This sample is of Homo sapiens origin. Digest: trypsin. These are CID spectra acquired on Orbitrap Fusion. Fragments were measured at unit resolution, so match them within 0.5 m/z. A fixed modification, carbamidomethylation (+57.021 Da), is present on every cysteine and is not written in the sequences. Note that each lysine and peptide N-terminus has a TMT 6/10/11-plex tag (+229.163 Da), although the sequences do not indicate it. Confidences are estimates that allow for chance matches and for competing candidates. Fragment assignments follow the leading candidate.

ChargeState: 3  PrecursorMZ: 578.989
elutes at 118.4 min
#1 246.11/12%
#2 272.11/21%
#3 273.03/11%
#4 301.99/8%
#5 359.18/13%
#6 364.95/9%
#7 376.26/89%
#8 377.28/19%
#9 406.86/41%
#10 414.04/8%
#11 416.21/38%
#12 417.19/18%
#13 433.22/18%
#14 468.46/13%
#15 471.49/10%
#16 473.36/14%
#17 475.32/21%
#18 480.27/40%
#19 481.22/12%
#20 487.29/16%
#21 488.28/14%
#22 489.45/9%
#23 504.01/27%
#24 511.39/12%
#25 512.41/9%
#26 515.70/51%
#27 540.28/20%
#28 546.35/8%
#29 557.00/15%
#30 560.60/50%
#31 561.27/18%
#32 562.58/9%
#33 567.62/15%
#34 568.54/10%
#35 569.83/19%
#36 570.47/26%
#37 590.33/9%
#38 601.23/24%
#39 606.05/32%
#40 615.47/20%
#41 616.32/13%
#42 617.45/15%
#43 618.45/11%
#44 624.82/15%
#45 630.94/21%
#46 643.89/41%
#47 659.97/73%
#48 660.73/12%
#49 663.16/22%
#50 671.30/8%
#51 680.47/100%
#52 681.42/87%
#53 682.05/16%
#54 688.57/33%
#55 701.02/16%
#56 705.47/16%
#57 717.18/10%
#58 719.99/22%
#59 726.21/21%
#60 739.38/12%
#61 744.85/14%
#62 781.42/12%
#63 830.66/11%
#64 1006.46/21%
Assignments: 376.26 is y1 +K | 475.32 is y2 +V | 590.33 is y3 +D | 705.47 is y4 +D | 567.62 is y8++ | 416.21 is b2 +SV | 830.66 is b6 | 480.27 is b7++ +E | 515.70 is b8++ +A | 630.94 is b10++ +DD | 680.47 is b11++ +V | 406.86 is b6-H2O++ | 487.29 is a3 | 377.28 is y1 M+1
Leading candidate: SVVSDLEADDVK, very high, 99%
Modifications: only the fixed ones
Elemental formula: C69[13C]8H129N15[15N]2O27
Calculated mass: 1733.9453 Da
Bonds covered: 8 of 11
Source protein: DNA topoisomerase 2-alpha (TOP2A, P11388)
Position in protein: 1374-1385
Protein's organism: Homo sapiens